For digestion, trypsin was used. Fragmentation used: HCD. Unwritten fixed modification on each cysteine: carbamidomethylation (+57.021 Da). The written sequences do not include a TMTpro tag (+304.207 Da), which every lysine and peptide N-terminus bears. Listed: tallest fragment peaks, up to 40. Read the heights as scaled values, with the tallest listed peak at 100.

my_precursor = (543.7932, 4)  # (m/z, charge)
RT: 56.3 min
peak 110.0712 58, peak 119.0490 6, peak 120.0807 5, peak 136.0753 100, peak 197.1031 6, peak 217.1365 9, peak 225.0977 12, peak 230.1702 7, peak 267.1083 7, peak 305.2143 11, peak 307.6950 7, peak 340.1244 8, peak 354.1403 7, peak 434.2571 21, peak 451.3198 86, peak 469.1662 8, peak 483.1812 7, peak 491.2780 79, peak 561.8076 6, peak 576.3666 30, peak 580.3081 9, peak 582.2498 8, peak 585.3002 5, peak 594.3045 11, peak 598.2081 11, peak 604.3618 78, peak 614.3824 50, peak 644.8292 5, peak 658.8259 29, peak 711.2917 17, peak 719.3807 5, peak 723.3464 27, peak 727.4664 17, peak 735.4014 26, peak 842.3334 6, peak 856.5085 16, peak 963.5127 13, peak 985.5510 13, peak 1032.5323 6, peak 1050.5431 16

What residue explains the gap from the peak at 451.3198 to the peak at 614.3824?
Taking the difference yields 163.0626, in agreement with tyrosine (Y), residue mass 163.0633.

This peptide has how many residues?
Peptide length = 13 residues.

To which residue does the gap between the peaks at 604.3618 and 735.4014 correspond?
A difference of 131.0396 is observed; it matches methionine (M), residue mass 131.0405.

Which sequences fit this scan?
EGLMLDSHEELYK (0.99)

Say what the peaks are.
immonium H (110.0712); immonium Y (136.0753); internal SH-CO (197.1031); internal SH (225.0977); internal HE (267.1083); intact tag (305.2143); y2 2+ (307.6950); internal DSH (340.1244); internal SHE (354.1403); b1 (434.2571); y1 (451.3198); internal DSHE (469.1662); internal SHEE (483.1812); b2 (491.2780); y6 2+ (561.8076); a3 (576.3666); y12 3+ (580.3081); b8-H2O 2+ (585.3002); b8 2+ (594.3045); b3 (604.3618); y2 (614.3824); b9 2+ (658.8259); y9 2+ (719.3807); b10 2+ (723.3464); y3 (727.4664); b4 (735.4014); y4 (856.5085); b6 (963.5127); y5 (985.5510); b7-H2O (1032.5323); b7 (1050.5431)

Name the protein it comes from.
Cytoplasmic dynein 1 heavy chain 1 (DYNC1H1, Q14204), residues 3040 to 3052.

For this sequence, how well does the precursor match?
m/z (calc) = 543.7930; error = +0.3 ppm.

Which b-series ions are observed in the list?
b1, b2, b3, b4, b6, b7, b8, b9 and b10.